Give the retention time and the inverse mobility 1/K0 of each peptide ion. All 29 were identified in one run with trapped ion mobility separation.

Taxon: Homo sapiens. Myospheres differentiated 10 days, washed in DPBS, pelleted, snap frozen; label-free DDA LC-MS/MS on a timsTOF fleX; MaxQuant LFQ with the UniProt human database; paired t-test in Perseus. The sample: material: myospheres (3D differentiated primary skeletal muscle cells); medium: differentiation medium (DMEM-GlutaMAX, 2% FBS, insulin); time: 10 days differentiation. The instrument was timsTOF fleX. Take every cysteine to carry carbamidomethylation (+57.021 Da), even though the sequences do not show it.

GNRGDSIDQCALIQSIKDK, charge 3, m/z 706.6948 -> 1/K0 0.929, RT 23.6 min
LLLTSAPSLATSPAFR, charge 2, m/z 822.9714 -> 1/K0 1.049, RT 34.1 min
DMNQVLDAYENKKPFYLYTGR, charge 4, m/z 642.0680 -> 1/K0 0.879, RT 33.6 min
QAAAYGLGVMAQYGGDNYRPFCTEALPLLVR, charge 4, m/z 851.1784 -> 1/K0 1.039, RT 40.1 min
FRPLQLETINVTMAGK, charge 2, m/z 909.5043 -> 1/K0 1.122, RT 31.7 min
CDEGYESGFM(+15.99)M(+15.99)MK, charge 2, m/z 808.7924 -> 1/K0 0.991, RT 20.0 min
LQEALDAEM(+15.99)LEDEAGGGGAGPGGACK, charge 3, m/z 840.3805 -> 1/K0 1.036, RT 26.7 min
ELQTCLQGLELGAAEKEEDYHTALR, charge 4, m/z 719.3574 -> 1/K0 0.932, RT 30.5 min
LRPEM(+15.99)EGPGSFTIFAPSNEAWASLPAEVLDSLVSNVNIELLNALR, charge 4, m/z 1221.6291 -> 1/K0 1.050, RT 42.2 min
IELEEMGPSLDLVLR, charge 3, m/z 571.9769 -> 1/K0 0.866, RT 40.0 min
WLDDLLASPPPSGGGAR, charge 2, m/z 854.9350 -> 1/K0 1.058, RT 34.5 min
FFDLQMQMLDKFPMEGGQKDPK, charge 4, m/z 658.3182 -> 1/K0 0.903, RT 35.5 min
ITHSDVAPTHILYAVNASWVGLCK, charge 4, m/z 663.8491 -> 1/K0 0.939, RT 34.3 min
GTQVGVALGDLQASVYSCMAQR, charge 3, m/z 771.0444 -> 1/K0 1.010, RT 37.5 min
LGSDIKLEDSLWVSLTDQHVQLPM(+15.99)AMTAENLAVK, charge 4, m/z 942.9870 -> 1/K0 0.954, RT 40.2 min
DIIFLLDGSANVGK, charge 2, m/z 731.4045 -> 1/K0 1.034, RT 39.3 min
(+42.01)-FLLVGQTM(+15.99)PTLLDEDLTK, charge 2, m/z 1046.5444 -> 1/K0 1.189, RT 40.1 min
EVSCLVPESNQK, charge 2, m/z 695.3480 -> 1/K0 0.943, RT 16.7 min
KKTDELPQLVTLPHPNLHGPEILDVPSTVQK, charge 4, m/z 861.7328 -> 1/K0 1.015, RT 31.9 min
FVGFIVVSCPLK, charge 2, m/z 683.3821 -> 1/K0 0.950, RT 36.1 min
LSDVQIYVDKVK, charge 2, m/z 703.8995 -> 1/K0 0.986, RT 23.6 min
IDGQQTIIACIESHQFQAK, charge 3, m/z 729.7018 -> 1/K0 0.972, RT 32.6 min
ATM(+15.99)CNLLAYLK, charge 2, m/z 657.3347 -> 1/K0 0.960, RT 33.6 min
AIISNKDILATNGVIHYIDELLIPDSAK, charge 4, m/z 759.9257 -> 1/K0 0.961, RT 42.0 min
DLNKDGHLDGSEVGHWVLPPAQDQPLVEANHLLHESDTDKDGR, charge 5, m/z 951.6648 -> 1/K0 1.101, RT 32.4 min
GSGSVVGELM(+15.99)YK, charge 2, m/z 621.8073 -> 1/K0 0.903, RT 21.5 min
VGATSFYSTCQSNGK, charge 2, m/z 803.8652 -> 1/K0 0.988, RT 16.6 min
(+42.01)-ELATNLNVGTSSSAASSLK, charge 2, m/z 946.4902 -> 1/K0 1.130, RT 31.6 min
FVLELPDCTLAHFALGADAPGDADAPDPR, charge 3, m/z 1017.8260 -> 1/K0 1.015, RT 40.9 min